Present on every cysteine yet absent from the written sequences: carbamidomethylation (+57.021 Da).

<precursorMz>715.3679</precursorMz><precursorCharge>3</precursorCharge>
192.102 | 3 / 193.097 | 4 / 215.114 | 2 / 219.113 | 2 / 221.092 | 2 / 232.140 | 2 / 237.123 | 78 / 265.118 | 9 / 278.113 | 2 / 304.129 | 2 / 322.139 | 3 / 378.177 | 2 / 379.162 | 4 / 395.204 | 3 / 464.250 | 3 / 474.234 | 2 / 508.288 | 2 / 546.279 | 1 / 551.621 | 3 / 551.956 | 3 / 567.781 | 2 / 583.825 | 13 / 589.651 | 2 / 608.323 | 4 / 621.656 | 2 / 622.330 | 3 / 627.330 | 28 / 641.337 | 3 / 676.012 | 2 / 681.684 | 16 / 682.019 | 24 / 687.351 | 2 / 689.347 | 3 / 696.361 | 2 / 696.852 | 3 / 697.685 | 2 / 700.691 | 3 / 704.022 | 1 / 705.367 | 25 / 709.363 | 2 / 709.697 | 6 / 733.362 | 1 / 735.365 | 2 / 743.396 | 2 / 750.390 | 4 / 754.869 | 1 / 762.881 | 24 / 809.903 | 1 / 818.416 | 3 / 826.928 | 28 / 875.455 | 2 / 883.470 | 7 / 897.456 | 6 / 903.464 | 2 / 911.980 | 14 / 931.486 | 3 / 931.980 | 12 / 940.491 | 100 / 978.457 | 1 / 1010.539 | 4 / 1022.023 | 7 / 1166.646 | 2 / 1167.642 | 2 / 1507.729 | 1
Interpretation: TYGGLKDQDRIFQNLYGR - 0.99
Formula: C95H146N28O29
Precursor mass error: +0.4 ppm
Bonds covered: 16 of 17
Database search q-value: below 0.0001
Protein: NADH dehydrogenase [ubiquinone] flavoprotein 1, mitochondrial (CTHT_0040970, G0SA46)
Neutral mass: 2143.082 Da
Order not fixed by the main ion series: G17-R18
Fragment ions:
* 193.097 = internal YG-CO
* 215.114 = y2-NH3
* 221.092 = internal YG
* 232.140 = y2
* 237.123 = a2
* 265.118 = b2
* 278.113 = internal YGG
* 304.129 = b3-H2O
* 322.139 = b3
* 378.177 = y3-NH3
* 379.162 = b4
* 395.204 = y3
* 474.234 = b5-H2O
* 508.288 = y4
* 567.781 = b10++
* 583.825 = y9++
* 608.323 = y15+++
* 622.330 = y5
* 627.330 = y16+++
* 641.337 = y10++
* 681.684 = y17+++
* 682.019 = y17+++ iso1
* 689.347 = b12-NH3++
* 696.361 = y11-H2O++
* 696.852 = y11-NH3++
* 705.367 = y11++
* 709.363 = p-H2O+++
* 709.697 = p-NH3+++
* 733.362 = y6-NH3
* 735.365 = b7
* 750.390 = y6
* 762.881 = y12++
* 809.903 = b14-H2O++
* 818.416 = y13-NH3++
* 826.928 = y13++
* 875.455 = b15++
* 883.470 = y14++
* 897.456 = y7
* 903.464 = y15-NH3++
* 911.980 = y15++
* 931.486 = y16-H2O++
* 931.980 = y16-NH3++
* 940.491 = y16++
* 978.457 = b9
* 1010.539 = y8
* 1022.023 = y17++
* 1166.646 = y9
* 1167.642 = y9 iso1
* 1507.729 = y12-NH3

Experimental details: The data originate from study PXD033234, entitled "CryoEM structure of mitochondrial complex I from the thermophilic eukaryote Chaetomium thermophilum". Sample organism: Thermochaetoides thermophila. Sample conditions: material: purified mitochondrial complex I. enzyme=trypsin. Note that the data were acquired on Orbitrap Fusion Lumos with HCD fragmentation.